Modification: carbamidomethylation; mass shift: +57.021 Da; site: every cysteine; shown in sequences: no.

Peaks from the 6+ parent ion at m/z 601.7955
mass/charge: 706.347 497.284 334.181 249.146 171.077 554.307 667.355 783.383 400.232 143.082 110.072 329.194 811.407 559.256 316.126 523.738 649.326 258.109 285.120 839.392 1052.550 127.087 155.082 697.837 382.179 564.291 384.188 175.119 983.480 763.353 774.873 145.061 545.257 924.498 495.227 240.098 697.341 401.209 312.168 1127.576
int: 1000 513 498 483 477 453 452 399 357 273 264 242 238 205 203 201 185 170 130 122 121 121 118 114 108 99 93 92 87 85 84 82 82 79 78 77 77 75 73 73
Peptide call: GSNGIKGH[Oxidation]RGFP[Oxidation]GNPGP[Oxidation]PGSP[Oxidation]GAAGHQGAIGSP[Oxidation]GPAGPR - outside chance; GSNGIKGHRGFP[Oxidation]GNP[Oxidation]GPP[Oxidation]GSP[Oxidation]GAAGHQGAIGSP[Oxidation]GPAGPR - outside chance; GSNGIKGH[Oxidation]RGFP[Oxidation]GNP[Oxidation]GPPGSP[Oxidation]GAAGHQGAIGSP[Oxidation]GPAGPR - outside chance
The doubt is over which residue is modified.
Matched peaks for the leading candidate: 110.072 Imm-H, 127.087 int(PG-CO), 143.082 int(AA), 145.061 b2, 155.082 int(PG), 171.077 int(P[Oxidation]G), 175.119 y1, 240.098 int(GSP[Oxidation]-H2O), 249.146 y5++, 258.109 int(GSP[Oxidation]), 285.120 int(P[Oxidation]GN), 312.168 y3-NH3, 316.126 b4, 329.194 y3, 334.181 y7++, 400.232 y4, 497.284 y5, 554.307 y6, 564.291 b11++, 649.326 b13++, 667.355 y7, 697.837 b14-NH3++, 706.347 b14++, 774.873 b16-NH3++, 783.383 b16++, 811.407 y9, 924.498 y10, 1052.550 y12, 1127.576 b11

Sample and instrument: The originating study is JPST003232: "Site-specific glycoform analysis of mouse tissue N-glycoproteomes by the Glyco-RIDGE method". The material is from Mus musculus. Experimental condition: material: stomach. The peptides result from digestion with trypsin. Spectrometer: LTQ Orbitrap Velos.